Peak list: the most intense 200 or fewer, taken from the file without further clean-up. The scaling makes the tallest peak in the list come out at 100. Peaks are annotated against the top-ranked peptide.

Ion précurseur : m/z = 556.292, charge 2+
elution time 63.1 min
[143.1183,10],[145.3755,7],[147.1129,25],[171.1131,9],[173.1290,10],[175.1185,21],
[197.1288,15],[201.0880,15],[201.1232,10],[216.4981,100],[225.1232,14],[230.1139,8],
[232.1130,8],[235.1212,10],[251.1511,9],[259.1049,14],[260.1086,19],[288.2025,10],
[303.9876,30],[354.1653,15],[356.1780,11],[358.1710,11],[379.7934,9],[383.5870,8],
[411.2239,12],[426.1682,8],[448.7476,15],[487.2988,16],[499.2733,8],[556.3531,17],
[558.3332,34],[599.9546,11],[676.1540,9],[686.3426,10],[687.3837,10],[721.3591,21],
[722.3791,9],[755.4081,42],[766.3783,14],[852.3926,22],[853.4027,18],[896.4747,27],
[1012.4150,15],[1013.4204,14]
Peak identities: 175.1185 -> y1, 288.2025 -> y2, 487.2988 -> y4, 558.3332 -> y5, 687.3837 -> y6, 225.1232 -> b2, 354.1653 -> b3, 197.1288 -> a2
Plausible peptides:
1. (pyro)-QLEAEAQALR	secure
Formula: C47H78N14O17
Monoisotopic mass: 1110.5669 Da
Intensity explained: 18%
Bonds covered: 7 of 9
Protein: Pre-B-cell leukemia transcription factor-interacting protein 1 (PBXIP1, A6QLY7)
Protein positions: 389-398
Taxon: Bos taurus
Neutral mass: 1110.569 Da

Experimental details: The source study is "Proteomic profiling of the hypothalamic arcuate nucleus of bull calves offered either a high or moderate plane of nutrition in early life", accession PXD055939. The sample was sourced from Bos taurus. Sample conditions: material: hypothalamic arcuate nucleus. Peptides were generated by digestion with trypsin. Spectra were recorded on Q Exactive HF using HCD fragmentation.